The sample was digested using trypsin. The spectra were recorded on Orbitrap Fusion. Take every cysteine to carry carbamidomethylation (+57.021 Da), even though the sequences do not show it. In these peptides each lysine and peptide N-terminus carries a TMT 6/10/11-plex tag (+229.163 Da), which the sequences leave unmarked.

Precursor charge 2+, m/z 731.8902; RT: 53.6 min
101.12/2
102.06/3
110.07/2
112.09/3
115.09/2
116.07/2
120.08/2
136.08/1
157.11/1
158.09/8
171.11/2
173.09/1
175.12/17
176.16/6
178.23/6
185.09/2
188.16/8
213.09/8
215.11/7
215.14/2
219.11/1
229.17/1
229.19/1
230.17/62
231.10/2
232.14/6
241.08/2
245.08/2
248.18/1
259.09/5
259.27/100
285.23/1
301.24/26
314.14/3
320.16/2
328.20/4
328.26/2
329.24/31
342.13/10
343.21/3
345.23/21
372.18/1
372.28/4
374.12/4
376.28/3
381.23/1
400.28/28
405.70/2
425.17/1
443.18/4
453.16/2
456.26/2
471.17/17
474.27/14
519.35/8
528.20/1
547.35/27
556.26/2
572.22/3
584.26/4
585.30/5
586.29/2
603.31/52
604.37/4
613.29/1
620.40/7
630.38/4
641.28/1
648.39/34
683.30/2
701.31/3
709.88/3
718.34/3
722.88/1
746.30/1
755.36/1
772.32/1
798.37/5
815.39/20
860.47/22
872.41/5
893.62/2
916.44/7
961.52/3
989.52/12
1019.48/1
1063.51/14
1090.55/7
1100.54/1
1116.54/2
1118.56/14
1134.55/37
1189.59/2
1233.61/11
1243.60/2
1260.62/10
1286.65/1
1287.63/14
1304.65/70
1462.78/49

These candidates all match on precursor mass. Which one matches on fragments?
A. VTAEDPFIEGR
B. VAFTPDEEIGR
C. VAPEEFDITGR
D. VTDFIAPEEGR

B, VAFTPDEEIGR.

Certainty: firm, 99%
Annotation: [(102.06, "imm. E"), (112.09, "imm. R-NH3"), (120.08, "imm. F"), (157.11, "y1-H2O"), (158.09, "y1-NH3"), (171.11, "int(IG)"), (175.12, "y1"), (185.09, "int(PD-CO)"), (213.09, "int(PD)"), (215.11, "y2-NH3"), (219.11, "int(AF)"), (230.17, "intact tag"), (231.10, "int(EE-CO)"), (232.14, "y2"), (241.08, "int(EE-H2O)"), (245.08, "int(DE)"), (259.09, "int(EE)"), (301.24, "a1"), (314.14, "int(TPD)"), (320.16, "int(AFT)"), (328.20, "y3-NH3"), (329.24, "b1"), (342.13, "int(PDE)"), (345.23, "y3"), (372.18, "int(EEI)"), (372.28, "a2"), (374.12, "int(DEE)"), (400.28, "b2"), (443.18, "int(TPDE)"), (456.26, "y4-H2O"), (471.17, "int(PDEE)"), (474.27, "y4"), (519.35, "a3"), (547.35, "b3"), (584.26, "int(PDEEI)"), (585.30, "y5-H2O"), (586.29, "y5-NH3"), (603.31, "y5"), (620.40, "a4"), (630.38, "b4-H2O"), (641.28, "int(PDEEIG)"), (648.39, "b4"), (701.31, "y6-NH3"), (718.34, "y6"), (722.88, "precursor-H2O^2+"), (798.37, "y7-NH3"), (815.39, "y7"), (860.47, "b6"), (916.44, "y8"), (961.52, "a7"), (989.52, "b7"), (1063.51, "y9"), (1100.54, "b8-H2O"), (1116.54, "y10-H2O"), (1118.56, "b8"), (1134.55, "y10"), (1462.78, "precursor")]